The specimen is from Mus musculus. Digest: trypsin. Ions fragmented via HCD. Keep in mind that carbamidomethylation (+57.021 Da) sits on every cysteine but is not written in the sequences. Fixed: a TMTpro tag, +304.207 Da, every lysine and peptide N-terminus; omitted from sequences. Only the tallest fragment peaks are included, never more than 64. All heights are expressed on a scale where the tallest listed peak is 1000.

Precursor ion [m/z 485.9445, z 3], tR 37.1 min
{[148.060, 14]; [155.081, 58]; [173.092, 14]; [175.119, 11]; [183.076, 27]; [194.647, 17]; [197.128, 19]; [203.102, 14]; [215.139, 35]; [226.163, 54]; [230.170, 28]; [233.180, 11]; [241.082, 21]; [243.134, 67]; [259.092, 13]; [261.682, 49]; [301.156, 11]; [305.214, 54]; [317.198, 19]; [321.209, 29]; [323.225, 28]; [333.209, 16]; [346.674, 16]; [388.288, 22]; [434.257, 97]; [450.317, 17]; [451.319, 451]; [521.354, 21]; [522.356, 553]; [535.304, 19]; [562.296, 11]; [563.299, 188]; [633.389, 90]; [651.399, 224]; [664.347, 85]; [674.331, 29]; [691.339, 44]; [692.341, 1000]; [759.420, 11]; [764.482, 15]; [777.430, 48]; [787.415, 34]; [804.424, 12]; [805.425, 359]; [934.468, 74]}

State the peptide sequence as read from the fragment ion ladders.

The neutral mass is 1454.812 Da for the 3+ precursor at m/z 485.9445.

Take water plus a proton (19.018) as the start and read the y series from the C-terminus:
y1 451.319: +432.301 = K(+304.21)
y2 522.356: +71.037 = A
y3 651.399: +129.043 = E
y4 764.482: +113.083 = L/I
Gap between the last y ion and the whole peptide (MH+): 691.34 = a gap of unknown composition

The b series is read from the N-terminus and starts from a proton (1.007):
b1 434.257: +433.250 = E with the terminal +304.21
b2 563.299: +129.042 = E
b3 692.341: +129.042 = E
b4 805.425: +113.084 = L/I
b5 934.468: +129.043 = E
(MH+ - H2O) less the final b ion: 503.34 = a gap that may be A + K(+304.21) (this step gives no order)

The matching sequence is EEELEAK, which has a calculated mass of 1454.811 Da. The mass differences alone cannot distinguish L from I.

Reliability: 0.99
Ion assignments: internal EL-CO (215.139), y1++ (226.163), internal EE-H2O (241.082), internal EL (243.134), internal EE (259.092), y2++ (261.682), whole tag (305.214), y3-H2O++ (317.198), b1 (434.257), y1 (451.319), y2 (522.356), a2 (535.304), b2 (563.299), y3-H2O (633.389), y3 (651.399), a3 (664.347), b3-H2O (674.331), b3 (692.341), y4 (764.482), a4 (777.430), b4-H2O (787.415), b4 (805.425), b5 (934.468)